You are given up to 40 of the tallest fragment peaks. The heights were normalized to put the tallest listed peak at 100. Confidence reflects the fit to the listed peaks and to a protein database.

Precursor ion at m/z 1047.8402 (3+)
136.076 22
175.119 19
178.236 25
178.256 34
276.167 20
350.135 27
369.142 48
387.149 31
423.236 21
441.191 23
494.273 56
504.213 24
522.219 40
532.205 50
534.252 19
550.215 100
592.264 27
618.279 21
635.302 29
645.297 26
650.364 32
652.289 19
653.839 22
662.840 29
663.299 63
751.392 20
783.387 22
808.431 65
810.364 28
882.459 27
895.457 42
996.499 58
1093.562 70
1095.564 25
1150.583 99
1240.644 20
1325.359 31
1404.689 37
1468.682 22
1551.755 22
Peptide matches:
  IPDDLGTAVNVQTMAFGNM(+15.99)GPTSGTGVAFTR - 95%
Modified residues: oxidation on M19
Chemical formula: C134H213N37O46S2
Backbone bonds with an ion: 15 of 30
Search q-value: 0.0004
Measured neutral mass: 3140.499 Da
Identified fragments:
- 175.119: y(1)
- 276.167: y(2)
- 423.236: y(3)
- 441.191: b(4)
- 494.273: y(4)
- 650.364: y(6)
- 783.387: b(8)
- 808.431: y(8)
- 882.459: b(9)
- 895.457: y(9)
- 996.499: b(10)
- 1093.562: y(11)
- 1095.564: b(11)
- 1150.583: y(12)
- 1404.689: y(15)-CH4SO
- 1468.682: y(15)
- 1551.755: y(16)-CH4SO

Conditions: The biological source of the sample is Moorella thermoacetica ATCC 39073. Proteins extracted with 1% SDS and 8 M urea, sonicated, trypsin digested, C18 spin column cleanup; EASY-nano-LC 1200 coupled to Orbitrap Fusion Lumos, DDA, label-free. Recorded for this sample: strain: ATCC 39073. enzyme=trypsin. For these measurements the instrument was Orbitrap Fusion Lumos and fragmentation was done by HCD.